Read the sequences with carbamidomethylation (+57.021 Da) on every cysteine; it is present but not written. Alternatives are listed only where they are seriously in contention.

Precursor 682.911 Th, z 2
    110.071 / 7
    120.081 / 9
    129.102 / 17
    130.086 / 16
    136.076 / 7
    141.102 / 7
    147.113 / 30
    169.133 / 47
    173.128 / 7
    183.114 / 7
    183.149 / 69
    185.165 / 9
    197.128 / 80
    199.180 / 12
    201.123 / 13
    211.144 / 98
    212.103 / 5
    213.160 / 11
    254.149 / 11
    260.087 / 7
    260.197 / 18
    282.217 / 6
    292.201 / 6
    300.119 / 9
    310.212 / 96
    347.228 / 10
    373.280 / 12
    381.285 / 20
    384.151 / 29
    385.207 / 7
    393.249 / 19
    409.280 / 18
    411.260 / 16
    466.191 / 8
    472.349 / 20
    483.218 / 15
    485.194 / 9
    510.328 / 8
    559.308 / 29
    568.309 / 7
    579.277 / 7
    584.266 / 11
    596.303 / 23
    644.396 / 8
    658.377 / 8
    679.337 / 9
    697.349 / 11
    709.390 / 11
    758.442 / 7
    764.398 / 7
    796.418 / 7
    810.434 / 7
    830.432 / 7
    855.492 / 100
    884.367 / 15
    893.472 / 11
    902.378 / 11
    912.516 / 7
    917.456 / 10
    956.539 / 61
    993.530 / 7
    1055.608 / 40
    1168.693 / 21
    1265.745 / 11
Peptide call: VPLVTPNGDVLIK
Probability: 99%
Alternative assignments: n/a
Chemical formula: C63H109N15O18; Monoisotopic mass: 1363.8075 Da; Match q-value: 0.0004; Neutral mass: 1363.807 Da
Fragment annotation: 855.492 y8; 211.144 internal PL; 310.212 b3; 197.128 b2; 183.149 internal PL-CO; 956.539 y9; 169.133 a2; 1055.608 y10; 147.113 y1; 384.151 internal PNGD; 596.303 internal PNGDVL; 1168.693 y11; 381.285 a4; 472.349 y4; 409.280 b4; 260.197 y2; 129.102 y1-H2O; 130.086 y1-NH3; 411.260 internal PLVT; 483.218 internal PNGDV; 201.123 internal VT; 373.280 y3; 1265.745 y12; 213.160 internal LV; 893.472 b9; 185.165 internal LV-CO; 644.396 y6; 510.328 b5; 173.128 internal VT-CO; 183.114 internal VT-H2O; 758.442 y7; 385.207 internal GDVL; 292.201 b3-H2O; 282.217 a3; 212.103 internal PN

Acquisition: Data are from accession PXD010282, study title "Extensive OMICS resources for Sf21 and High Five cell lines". Species listed for the study: Spodoptera frugiperda and Trichoplusia ni. The sample: strain: Sf21; material: cells; extract: tryptic peptides, high pH reversed-phase prefractionated; method: MaxQuant Andromeda peak list, HCD FTMS. The proteins underwent trypsin digestion. Peaks come from MaxQuant's processed lists, in which most multiply charged fragments are given as 1+.